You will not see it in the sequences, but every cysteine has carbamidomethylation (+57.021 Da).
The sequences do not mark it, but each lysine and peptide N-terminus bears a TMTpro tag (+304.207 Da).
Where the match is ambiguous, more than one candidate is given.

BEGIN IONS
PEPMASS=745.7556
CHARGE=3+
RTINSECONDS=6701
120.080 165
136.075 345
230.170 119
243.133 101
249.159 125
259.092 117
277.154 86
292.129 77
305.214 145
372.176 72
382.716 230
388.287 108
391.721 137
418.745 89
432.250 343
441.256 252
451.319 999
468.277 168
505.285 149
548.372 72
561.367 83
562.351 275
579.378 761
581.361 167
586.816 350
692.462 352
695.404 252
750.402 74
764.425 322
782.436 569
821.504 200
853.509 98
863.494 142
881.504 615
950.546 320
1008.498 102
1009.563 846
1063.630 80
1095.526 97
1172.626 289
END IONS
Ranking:
  YLNSVQYIEELQK	99%
Modifications: only the fixed ones; Molecular formula: C90[13C]14H165N19[15N]4O30; Monoisotopic mass: 2234.2444 Da; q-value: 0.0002; Source protein: Ras-specific guanine nucleotide-releasing factor RalGPS2 (RALGPS2, Q86X27); Organism: Homo sapiens
Annotation:
- 451.319: y1
- 1009.563: b6
- 579.378: y2
- 881.504: b5
- 782.436: b4
- 692.462: y3
- 136.075: immonium Y
- 764.425: b4-H2O
- 950.546: y5
- 1172.626: b7
- 562.351: y2-NH3
- 695.404: b3
- 821.504: y4
- 468.277: b1
- 581.361: b2
- 305.214: whole tag
- 863.494: b5-H2O
- 249.159: internal YI-CO
- 259.092: internal EE
- 243.133: internal IE
- 853.509: a5
- 277.154: internal YI
- 561.367: y2-H2O
- 1063.630: y6
- 292.129: internal QY
- 372.176: internal IEE

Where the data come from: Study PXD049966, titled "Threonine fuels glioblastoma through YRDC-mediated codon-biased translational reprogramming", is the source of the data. The biological material was derived from Homo sapiens. Recorded for this sample: strain: GSC456; material: glioblastoma stem cells; health: glioblastoma; fraction: 04. Enzymatic digestion was performed using trypsin. Instrument: Orbitrap Fusion Lumos (fragmentation by HCD).